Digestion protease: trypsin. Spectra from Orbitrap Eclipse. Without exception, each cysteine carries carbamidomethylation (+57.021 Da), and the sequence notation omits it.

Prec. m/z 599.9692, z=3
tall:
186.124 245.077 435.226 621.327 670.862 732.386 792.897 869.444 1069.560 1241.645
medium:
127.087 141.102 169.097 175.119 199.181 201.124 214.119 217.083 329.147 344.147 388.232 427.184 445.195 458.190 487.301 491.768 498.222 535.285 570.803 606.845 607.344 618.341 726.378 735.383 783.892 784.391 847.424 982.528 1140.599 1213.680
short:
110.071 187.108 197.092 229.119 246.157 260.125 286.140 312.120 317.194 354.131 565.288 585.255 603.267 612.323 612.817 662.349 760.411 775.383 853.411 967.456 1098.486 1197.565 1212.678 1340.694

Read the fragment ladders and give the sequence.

In neutral form, the 3+ precursor at m/z 599.9692 has a mass of 1796.886 Da.

Starting from water plus a proton (19.018), the y series reads from the C-terminus:
y1 175.119: +156.101 = R
y2 246.157: +71.038 = A
y3 317.194: +71.037 = A
y4 388.232: +71.038 = A
y5 487.301: +99.069 = V
y6 618.341: +131.040 = M
y7 732.386: +114.045 = N
y8 869.444: +137.058 = H
y9 982.528: +113.084 = L/I
y10 1069.560: +87.032 = S
y11 1140.599: +71.039 = A
y12 1241.645: +101.046 = T
From the final y ion to the whole peptide (MH+): 556.25 = a stretch that the mass alone does not identify

Here is the b series, read from the N-terminus and starting from a proton (1.007):
b2 214.119: +213.112 = tentatively G + R, or N + V, order unknown
b3 329.147: +115.028 = D
b4 458.190: +129.043 = E

b 458.190 plus y 1241.645 differs from the neutral mass plus two protons by 99.07 = V

What the steps support is (213.112 Da)DEVTASLHNMVAAAR; they leave the rest open. I and L are not distinguished.

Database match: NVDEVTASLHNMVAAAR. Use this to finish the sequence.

The gap of 213.112 is NV, calculated 213.111.
Peptide mass: 1796.884 Da (calculated).

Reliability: 0.99
Ion assignments:
175.119 y1
246.157 y2
317.194 y3
388.232 y4
487.301 y5
618.341 y6
732.386 y7
869.444 y8
435.226 y8 2+
982.528 y9
491.768 y9 2+
1069.560 y10
535.285 y10 2+
1140.599 y11
570.803 y11 2+
1241.645 y12
621.327 y12 2+
670.862 y13 2+
735.383 y14 2+
792.897 y15 2+
214.119 b2
329.147 b3
458.190 b4
612.323 y12-H2O 2+
612.817 y12-NH3 2+
662.349 y13-NH3 2+
726.378 y14-H2O 2+
783.892 y15-H2O 2+
197.092 b2-NH3
312.120 b3-NH3
186.124 a2
201.124 internal-VT
217.083 internal-DE-CO
229.119 internal-EV
245.077 internal-DE
260.125 internal-TAS
344.147 internal-VDE
445.195 internal-DEVT
110.071 imm H
784.391 y15-H2O 2+ isotope